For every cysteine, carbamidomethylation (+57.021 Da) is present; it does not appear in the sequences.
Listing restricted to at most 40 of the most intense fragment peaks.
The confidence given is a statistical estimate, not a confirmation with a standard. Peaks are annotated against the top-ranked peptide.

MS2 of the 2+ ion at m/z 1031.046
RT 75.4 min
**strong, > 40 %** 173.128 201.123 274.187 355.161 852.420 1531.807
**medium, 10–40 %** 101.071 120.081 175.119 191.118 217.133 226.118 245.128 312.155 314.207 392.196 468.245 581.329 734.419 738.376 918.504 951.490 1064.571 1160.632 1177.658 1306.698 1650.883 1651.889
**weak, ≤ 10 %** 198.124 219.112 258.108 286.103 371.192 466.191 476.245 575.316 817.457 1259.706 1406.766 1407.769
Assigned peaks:
| m/z | ion |
|---|---|
| 175.119 | y1 +R |
| 274.187 | y2 +V |
| 476.245 | y4 +SD |
| 575.316 | y5 +V |
| 738.376 | y6 +Y |
| 852.420 | y7 +N |
| 951.490 | y8 +V |
| 1064.571 | y9 +L |
| 1177.658 | y10 +L |
| 1306.698 | y11 +E |
| 1531.807 | y13 +PQ |
| 201.123 | b2 +SL |
| 314.207 | b3 +L |
| 1160.632 | y10-NH3 |
| 173.128 | a2 |
| 198.124 | int(PQ-CO) |
| 226.118 | int(PQ) |
| 258.108 | int(QE) |
| 355.161 | int(EPQ) |
| 371.192 | int(QEL) |
| 468.245 | int(PQEL) |
| 581.329 | int(PQELL) |
| 101.071 | Q immonium |
Proposed sequence: SLLSEPQELLVNYVSDVR (99%)
Mods: none
Chemical formula: C91H149N23O31
Intensity explained: 74%
Bond coverage: 13 of 17
Taxon: Homo sapiens
Neutral mass: 2060.077 Da

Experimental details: Organism of origin: Homo sapiens. Sample details: clinical group: histologically normal; time: adult; material: lung; extract: SDS-PAGE gel protein fractionation; method: gel fractionation, LTQ Orbitrap Velos; fraction: 10. Dissociation method: HCD.